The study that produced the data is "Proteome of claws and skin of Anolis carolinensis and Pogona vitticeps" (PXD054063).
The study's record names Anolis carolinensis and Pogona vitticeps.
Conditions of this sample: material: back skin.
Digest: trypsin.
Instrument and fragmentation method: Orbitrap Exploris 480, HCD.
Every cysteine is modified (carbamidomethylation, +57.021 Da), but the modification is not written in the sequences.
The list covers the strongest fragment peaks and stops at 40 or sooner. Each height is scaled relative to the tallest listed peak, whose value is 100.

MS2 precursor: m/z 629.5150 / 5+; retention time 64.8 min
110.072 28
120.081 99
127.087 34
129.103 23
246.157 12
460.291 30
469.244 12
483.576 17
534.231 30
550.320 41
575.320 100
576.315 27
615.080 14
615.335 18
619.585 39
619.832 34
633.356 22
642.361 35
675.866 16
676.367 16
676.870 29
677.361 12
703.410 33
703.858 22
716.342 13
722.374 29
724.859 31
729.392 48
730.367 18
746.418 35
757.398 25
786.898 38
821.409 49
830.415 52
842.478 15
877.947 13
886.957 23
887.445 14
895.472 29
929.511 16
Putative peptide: RFDDPVVHSDMK[+43.0058]HWPFHVINDAGRPK
Est. probability: 30%
Measured neutral mass: 3142.539 Da
Identified fragments: y7 757.398 | y12++ 675.866 | b4 534.231 | y1-H2O 129.103 | imm. H 110.072 | imm. F 120.081 | y12++ isotope 676.367